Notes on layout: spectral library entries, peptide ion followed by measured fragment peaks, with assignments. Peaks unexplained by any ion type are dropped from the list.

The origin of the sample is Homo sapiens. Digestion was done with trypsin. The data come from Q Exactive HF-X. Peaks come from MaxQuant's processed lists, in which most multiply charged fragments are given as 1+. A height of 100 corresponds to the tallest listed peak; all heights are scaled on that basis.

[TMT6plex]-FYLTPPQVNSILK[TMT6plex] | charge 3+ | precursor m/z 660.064
(101.0710 : 6) imm(Q)
(120.0808 : 21) imm(F)
(136.0758 : 31) imm(Y)
(173.1286 : 5) int. SI-CO
(183.1130 : 4) int. SI-H2O
(195.1131 : 5) int. PP
(201.1238 : 5) int. SI
(202.0825 : 7) int. NS
(226.1187 : 16) int. PQ
(230.1703 : 60) whole tag
(323.1720 : 37) int. PPQ
(349.2437 : 4) a(1)
(376.2757 : 67) y(1)
(377.2384 : 16) b(1)
(422.2391 : 7) int. PPQV
(489.3600 : 93) y(2)
(536.2838 : 6) int. PPQVN
(540.3022 : 35) b(2)
(602.4440 : 12) y(3)
(625.3930 : 6) a(3)
(653.3864 : 50) b(3)
(689.4760 : 21) y(4)
(726.4386 : 7) a(4)
(736.4233 : 44) b(4)-H2O
(754.4344 : 100) b(4)
(786.4962 : 7) y(5)-NH3
(803.5189 : 22) y(5)
(902.5842 : 9) y(6)
(1076.5983 : 7) b(7)
(1224.7531 : 6) y(9)
Conf.: near certain, 99%